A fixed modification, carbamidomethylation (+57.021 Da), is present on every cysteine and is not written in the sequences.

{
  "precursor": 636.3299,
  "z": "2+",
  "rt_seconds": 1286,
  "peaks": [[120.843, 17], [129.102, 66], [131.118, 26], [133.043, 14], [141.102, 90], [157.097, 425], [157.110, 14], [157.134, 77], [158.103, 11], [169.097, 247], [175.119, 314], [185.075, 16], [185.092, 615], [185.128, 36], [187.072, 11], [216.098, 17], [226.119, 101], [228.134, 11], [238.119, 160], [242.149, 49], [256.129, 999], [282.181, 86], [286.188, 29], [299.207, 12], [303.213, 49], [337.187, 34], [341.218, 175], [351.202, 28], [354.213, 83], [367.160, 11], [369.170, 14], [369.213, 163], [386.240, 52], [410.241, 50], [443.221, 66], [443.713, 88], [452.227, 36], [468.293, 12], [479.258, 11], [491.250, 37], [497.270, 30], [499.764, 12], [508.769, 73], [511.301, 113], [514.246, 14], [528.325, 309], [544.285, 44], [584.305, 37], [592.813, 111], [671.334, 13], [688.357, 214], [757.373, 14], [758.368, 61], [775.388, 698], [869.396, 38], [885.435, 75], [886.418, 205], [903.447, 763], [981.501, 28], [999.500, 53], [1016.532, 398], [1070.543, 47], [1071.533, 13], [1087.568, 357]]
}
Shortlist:
1. SPALQSCPQKR, probability 99%
Modifications: only the fixed ones
Calculated mass: 1270.6452 Da
Explained intensity: 95%
From protein: Small ribosomal subunit protein uS12 (rpsL, Q73NV5)
Protein's organism: Treponema denticola
Neutral mass: 1270.645 Da
Order not fixed by the main ion series: P8-Q9
Matched peaks: 175.119: y1, 303.213: y2, 528.325: y4, 688.357: y5, 775.388: y6, 903.447: y7, 452.227: y7 2+, 1016.532: y8, 508.769: y8 2+, 1087.568: y9, 544.285: y9 2+, 592.813: y10 2+, 185.092: b2, 256.129: b3, 369.213: b4, 497.270: b5, 584.305: b6, 286.188: y2-NH3, 511.301: y4-NH3, 671.334: y5-NH3, 757.373: y6-H2O, 758.368: y6-NH3, 885.435: y7-H2O, 886.418: y7-NH3, 443.221: y7-H2O 2+, 443.713: y7-NH3 2+, 999.500: y8-NH3, 499.764: y8-H2O 2+, 1070.543: y9-NH3, 238.119: b3-H2O, 351.202: b4-H2O, 479.258: b5-H2O, 157.097: a2, 228.134: a3, 341.218: a4, 141.102: PA-CO internal, 157.134: AL-CO internal, 169.097: PA internal, 185.128: AL internal, 216.098: QS internal, 226.119: PQ internal, 242.149: LQ internal, 282.181: PAL internal, 354.213: PQK internal, 410.241: PALQ internal, 514.246: CPQK internal, 133.043: imm C(cam), 158.103: a2 isotope

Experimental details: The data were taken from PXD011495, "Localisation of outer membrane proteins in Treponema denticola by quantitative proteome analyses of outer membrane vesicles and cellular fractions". Biological source: Treponema denticola ATCC 35405. Conditions of this sample: strain: ATCC 35405. Protein digestion was performed with trypsin. MS/MS on Q Exactive, fragmentation by HCD.